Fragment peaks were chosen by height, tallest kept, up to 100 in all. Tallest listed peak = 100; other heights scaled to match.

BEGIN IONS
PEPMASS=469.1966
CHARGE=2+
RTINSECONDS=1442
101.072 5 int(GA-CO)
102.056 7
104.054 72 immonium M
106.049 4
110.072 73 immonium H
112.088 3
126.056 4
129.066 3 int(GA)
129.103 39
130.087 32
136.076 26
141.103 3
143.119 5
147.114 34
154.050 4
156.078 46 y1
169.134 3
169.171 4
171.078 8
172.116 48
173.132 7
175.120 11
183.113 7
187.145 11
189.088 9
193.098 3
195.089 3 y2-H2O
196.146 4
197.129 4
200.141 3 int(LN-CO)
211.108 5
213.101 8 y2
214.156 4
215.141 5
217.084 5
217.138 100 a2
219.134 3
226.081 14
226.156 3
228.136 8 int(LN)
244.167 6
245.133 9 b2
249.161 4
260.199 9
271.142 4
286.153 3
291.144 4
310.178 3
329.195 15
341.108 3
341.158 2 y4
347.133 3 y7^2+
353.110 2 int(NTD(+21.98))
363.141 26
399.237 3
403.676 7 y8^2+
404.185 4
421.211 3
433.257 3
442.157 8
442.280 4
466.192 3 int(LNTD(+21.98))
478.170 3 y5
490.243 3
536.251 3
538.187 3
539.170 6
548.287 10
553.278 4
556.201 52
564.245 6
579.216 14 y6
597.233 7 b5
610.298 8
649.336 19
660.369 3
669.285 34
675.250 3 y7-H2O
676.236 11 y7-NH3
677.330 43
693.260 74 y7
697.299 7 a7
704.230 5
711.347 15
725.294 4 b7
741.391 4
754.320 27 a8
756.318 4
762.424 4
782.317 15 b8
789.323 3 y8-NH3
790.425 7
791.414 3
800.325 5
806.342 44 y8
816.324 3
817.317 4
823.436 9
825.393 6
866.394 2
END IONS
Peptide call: MLNTDGAGH, carrying a sodium ion in place of a proton (+21.982 Da) at an undetermined site
Confidence in the match: fairly high, 90%
Protein match: Mitochondrial thiamine pyrophosphate carrier 1 (YHM2, A0A8H6C1U3)
Location: 293-301

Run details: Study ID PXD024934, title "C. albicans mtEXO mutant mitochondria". In terms of species, the sample is from Candida albicans. Recorded for this sample: material: isolated mitochondria; extract: FASP trypsin digest. Digested with trypsin. Tandem mass spectra were obtained on LTQ Orbitrap Elite by means of HCD fragmentation.